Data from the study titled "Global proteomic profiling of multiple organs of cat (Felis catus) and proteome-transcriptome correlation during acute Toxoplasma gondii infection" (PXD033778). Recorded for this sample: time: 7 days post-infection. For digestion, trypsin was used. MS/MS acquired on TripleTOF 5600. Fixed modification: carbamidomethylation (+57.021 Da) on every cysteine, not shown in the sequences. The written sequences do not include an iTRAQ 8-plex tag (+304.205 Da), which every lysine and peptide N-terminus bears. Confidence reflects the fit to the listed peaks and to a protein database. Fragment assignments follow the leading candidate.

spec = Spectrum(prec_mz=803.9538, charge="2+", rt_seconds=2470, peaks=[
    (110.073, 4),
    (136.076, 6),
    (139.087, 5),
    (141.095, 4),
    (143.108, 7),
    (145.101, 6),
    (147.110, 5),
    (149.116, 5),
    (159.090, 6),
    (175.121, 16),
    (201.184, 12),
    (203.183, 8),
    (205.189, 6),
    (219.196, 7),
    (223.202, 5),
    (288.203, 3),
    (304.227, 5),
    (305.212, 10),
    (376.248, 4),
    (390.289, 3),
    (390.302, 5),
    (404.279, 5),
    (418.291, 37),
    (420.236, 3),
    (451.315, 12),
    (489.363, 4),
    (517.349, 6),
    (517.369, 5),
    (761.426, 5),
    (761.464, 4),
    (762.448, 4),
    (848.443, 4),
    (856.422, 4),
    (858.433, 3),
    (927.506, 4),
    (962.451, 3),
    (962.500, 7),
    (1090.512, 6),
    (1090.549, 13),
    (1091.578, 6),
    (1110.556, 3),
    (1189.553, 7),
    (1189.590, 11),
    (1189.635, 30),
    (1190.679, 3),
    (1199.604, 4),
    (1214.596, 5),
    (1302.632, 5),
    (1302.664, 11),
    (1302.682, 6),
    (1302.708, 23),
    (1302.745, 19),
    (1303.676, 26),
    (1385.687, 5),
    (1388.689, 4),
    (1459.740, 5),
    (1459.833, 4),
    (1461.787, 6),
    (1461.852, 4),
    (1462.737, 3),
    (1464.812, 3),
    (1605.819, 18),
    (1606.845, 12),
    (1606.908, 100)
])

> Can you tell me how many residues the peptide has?
It contains 10 residues.

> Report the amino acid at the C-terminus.
It is arginine (R).

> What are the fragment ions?
175.121 y1+
288.203 y2+
848.443 y6+
962.500 y7+
1090.549 y8+
1189.635 y9+
418.291 b1+
517.369 b2+
1302.682 b8-NH3+
390.302 a1+
489.363 a2+
1606.908 prec+
159.090 W immonium
305.212 cleaved tag

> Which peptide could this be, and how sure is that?
LVQNCLWTLR (prob. 99%)

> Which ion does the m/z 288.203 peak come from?
The ion y2+ accounts for m/z 288.203: the last 2 residues (LR), charge 1+.

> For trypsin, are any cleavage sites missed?
None were missed.